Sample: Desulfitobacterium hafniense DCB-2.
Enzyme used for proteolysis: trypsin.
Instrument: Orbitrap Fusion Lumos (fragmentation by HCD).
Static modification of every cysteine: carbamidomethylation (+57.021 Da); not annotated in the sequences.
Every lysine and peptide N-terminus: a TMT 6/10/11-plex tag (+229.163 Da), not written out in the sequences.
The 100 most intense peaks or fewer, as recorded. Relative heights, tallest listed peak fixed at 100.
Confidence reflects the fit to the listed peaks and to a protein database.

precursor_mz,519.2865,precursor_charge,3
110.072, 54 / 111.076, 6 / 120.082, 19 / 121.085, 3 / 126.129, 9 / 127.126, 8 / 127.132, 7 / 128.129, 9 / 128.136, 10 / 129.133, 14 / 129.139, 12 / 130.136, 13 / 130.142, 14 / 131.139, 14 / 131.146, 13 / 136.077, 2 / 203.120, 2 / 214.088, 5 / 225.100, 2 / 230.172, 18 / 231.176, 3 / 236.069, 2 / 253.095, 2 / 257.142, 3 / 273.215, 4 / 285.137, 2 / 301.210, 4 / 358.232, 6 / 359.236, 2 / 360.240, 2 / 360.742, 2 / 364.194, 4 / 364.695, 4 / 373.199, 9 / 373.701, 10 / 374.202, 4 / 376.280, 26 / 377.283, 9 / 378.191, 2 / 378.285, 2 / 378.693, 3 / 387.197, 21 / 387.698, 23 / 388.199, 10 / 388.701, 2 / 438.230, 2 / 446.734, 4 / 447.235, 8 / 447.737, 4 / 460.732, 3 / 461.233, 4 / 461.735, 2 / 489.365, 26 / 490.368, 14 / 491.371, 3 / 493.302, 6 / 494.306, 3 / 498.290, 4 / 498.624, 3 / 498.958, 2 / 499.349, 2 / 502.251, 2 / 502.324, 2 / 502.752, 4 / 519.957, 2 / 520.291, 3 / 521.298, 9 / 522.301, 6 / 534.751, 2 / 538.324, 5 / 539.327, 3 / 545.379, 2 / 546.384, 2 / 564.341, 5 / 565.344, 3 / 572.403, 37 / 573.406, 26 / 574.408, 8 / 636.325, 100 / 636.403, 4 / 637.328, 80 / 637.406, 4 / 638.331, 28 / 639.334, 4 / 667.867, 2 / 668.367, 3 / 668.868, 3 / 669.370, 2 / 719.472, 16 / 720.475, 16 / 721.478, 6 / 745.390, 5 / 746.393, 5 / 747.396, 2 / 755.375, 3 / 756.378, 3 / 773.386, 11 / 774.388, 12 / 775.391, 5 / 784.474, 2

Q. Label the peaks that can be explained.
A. y1 +K = 376.280, y2 +L = 489.365, y3 +M[+15.9949] = 636.403, b1 +A = 301.210, b2 +G = 358.232, b3 +Y = 521.298, b4 +D = 636.325, b5 +H = 773.386, b5++ = 387.197, b6++ +F = 460.732, y3-CH4SO = 572.403, y4-CH4SO = 719.472, b5-H2O = 755.375, b5-H2O++ = 378.191, a1 = 273.215, a3 = 493.302, a5 = 745.390, int DH-CO = 225.100, int DH = 253.095, int HF-CO = 257.142, int HF = 285.137, immonium H = 110.072, immonium F = 120.082, immonium Y = 136.077, whole tag = 230.172, reporter ion = 126.129, reporter ion = 127.126, reporter ion = 127.132, reporter ion = 128.129, reporter ion = 128.136, reporter ion = 129.133, reporter ion = 129.139, reporter ion = 130.136, reporter ion = 130.142, reporter ion = 131.139, reporter ion = 131.146, immonium H isotope = 111.076, immonium F isotope = 121.085, whole tag isotope = 231.176, b2 isotope = 359.236, y1 isotope = 377.283, y1 2nd isotope = 378.285, y2 isotope = 490.368, y2 2nd isotope = 491.371, a3 isotope = 494.306, b3 isotope = 522.301, y3-CH4SO isotope = 573.406, y3-CH4SO 2nd isotope = 574.408, b4 isotope = 637.328, b4 2nd isotope = 638.331, b4 3rd isotope = 639.334, b5-H2O isotope = 756.378

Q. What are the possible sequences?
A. AGYDHFM[+15.9949]LK
Confidence: 99%

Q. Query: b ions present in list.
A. b1, b2, b3, b4, b5 and b6.